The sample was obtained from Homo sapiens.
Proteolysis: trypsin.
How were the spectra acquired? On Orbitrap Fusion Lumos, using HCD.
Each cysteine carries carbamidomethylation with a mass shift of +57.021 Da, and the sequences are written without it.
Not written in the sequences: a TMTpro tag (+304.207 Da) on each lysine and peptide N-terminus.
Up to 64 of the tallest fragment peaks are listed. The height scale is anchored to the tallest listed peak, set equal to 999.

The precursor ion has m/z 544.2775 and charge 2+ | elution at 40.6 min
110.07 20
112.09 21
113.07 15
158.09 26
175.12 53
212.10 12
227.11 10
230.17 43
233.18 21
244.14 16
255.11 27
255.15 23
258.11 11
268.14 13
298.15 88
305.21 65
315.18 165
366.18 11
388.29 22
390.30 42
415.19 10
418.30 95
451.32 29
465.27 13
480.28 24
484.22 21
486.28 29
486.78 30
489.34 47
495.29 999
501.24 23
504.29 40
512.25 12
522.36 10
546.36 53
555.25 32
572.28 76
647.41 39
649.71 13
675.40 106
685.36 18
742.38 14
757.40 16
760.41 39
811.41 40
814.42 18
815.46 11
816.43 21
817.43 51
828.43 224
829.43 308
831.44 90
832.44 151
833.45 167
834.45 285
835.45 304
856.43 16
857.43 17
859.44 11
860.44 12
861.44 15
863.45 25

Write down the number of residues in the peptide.
Peptide length = 7 residues.

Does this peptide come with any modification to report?
Yes. What should be reported: phosphorylation on S6.

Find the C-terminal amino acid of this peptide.
R (arginine).

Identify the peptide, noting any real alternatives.
IAGEAS(+79.97)R
P(correct): 99%
Competing matches: -

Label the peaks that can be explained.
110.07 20 none
112.09 21 immonium R-NH3
113.07 15 none
158.09 26 y1-NH3
175.12 53 y1
212.10 12 none
227.11 10 none
230.17 43 none
233.18 21 none
244.14 16 y2-H3PO4
255.11 27 none
255.15 23 none
258.11 11 int. AGE
268.14 13 none
298.15 88 none
305.21 65 whole tag
315.18 165 y3-H3PO4
366.18 11 none
388.29 22 none
390.30 42 a1
415.19 10 none
418.30 95 b1
451.32 29 none
465.27 13 none
480.28 24 none
484.22 21 none
486.28 29 none
486.78 30 none
489.34 47 b2
495.29 999 precursor-H3PO4++
501.24 23 y5-H3PO4
504.29 40 none
512.25 12 none
522.36 10 none
546.36 53 b3
555.25 32 none
572.28 76 y6-H3PO4
647.41 39 a4
649.71 13 none
675.40 106 b4
685.36 18 none
742.38 14 none
757.40 16 none
760.41 39 none
811.41 40 none
814.42 18 none
815.46 11 b6-H3PO4
816.43 21 none
817.43 51 none
828.43 224 none
829.43 308 none
831.44 90 none
832.44 151 none
833.45 167 none
834.45 285 none
835.45 304 none
856.43 16 none
857.43 17 none
859.44 11 none
860.44 12 none
861.44 15 none
863.45 25 none

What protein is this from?
Histone H2B type 1-D (H2BC5, P58876), residues 74 to 80; it is shared, with other genes numbering 13.

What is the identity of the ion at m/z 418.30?
Assignment for m/z 418.30: b1, i.e. the first residue (I), charge 1+.

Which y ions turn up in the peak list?
y1.